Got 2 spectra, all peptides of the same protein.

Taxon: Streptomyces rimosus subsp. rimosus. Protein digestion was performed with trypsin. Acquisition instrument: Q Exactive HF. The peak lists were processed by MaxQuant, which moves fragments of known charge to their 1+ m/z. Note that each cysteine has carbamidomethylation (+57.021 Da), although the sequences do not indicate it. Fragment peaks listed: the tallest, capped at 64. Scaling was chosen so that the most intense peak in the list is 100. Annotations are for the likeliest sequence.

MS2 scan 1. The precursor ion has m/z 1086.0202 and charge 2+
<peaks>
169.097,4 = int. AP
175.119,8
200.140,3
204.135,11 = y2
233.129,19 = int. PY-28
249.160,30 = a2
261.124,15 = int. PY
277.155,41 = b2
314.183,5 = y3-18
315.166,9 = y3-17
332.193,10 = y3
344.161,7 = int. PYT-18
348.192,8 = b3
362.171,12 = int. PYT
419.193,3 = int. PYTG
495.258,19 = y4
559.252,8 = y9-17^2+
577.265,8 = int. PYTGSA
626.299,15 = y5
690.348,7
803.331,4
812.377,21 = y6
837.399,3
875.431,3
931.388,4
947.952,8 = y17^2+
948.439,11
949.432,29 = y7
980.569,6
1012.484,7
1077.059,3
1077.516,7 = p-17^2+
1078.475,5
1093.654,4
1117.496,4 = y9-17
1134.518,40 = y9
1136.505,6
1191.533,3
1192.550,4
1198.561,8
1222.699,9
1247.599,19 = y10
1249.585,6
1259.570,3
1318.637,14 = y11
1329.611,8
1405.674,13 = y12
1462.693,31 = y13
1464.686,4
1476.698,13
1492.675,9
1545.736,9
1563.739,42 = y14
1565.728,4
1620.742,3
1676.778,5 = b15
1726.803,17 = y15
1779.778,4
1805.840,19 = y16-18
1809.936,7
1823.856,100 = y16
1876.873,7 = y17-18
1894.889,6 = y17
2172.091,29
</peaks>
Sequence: YLAPYTGSAIGQHWMYQGK
P(correct): 0.99

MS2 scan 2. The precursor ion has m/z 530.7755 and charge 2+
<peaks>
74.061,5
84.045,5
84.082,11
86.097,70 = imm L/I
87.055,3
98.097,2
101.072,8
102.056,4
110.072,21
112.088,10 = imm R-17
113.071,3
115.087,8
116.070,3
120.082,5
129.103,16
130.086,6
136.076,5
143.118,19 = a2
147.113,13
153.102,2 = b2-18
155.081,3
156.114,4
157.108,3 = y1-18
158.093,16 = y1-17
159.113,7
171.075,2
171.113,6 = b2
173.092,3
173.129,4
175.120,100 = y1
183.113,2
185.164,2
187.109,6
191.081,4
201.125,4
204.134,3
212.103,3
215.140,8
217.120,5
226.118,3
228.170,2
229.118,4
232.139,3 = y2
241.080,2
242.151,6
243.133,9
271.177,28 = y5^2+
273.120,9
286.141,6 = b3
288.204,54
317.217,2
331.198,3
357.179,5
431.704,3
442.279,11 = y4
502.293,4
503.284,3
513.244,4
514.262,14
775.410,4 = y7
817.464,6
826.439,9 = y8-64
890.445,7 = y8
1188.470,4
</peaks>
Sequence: AVDSM[Oxidation]VPIGR
P(correct): 0.98

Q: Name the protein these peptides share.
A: ATP synthase subunit alpha (atpA, A0ABY3Z0A8).

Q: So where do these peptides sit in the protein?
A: AVDSMVPIGR (156-165), YLAPYTGSAIGQHWMYQGK (248-266).

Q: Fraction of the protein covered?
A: 29 of 530 residues (5%).